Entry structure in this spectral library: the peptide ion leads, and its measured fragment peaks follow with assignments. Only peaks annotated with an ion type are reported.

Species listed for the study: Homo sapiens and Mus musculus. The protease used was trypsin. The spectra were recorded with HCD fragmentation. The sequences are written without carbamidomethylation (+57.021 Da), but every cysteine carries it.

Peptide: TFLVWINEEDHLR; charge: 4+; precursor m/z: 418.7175
110.07,"25" imm. H
120.08,"57" imm. F
159.09,"100" imm. W
175.12,"48" y_1
185.16,"21" int LV-CO
213.14,"16" y_3++
213.16,"8" int LV
216.10,"21" int NE-CO
221.13,"79" a_2
233.17,"22" int FL-CO
244.09,"17" int NE
249.12,"87" b_2
261.16,"19" int FL
270.65,"10" y_4++
286.16,"9" int VW
288.20,"27" y_2
326.16,"14" y_5-H2O++
344.20,"8" b_3-H2O
362.21,"78" b_3
390.69,"46" y_6-H2O++
399.69,"11" y_6++
425.26,"40" y_3
433.28,"7" a_4
448.20,"26" y_7-NH3++
456.71,"44" y_7++
461.27,"23" b_4
504.74,"11" y_8-NH3++
513.25,"11" y_8++
540.29,"33" y_4
647.36,"13" b_5
651.32,"7" y_5-H2O
669.33,"51" y_5
798.37,"28" y_6
912.41,"29" y_7
Reliability: 0.99

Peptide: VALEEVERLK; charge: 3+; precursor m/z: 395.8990
129.10,"6" y_1-H2O
130.09,"5" y_1-NH3
143.12,"57" a_2
147.11,"7" y_1
157.13,"73" int AL-CO
171.11,"31" b_2
185.13,"36" int AL
215.14,"35" int LE-CO
231.10,"6" int EE-CO
241.08,"3" int EE-H2O
243.13,"28" int LE
259.09,"8" int EE
314.17,"5" int ALE
322.71,"6" y_5++
372.18,"8" int LEE
378.23,"8" y_6-H2O++
387.23,"10" y_6++
416.30,"9" y_3
442.75,"40" y_7-H2O++
443.24,"11" y_7-NH3++
451.75,"27" y_7++
508.29,"54" y_8++
527.33,"4" y_4-H2O
543.81,"53" y_9++
545.34,"31" y_4
644.41,"42" y_5
755.44,"13" y_6-H2O
773.45,"85" y_6
884.48,"18" y_7-H2O
902.49,"100" y_7
Reliability: 0.99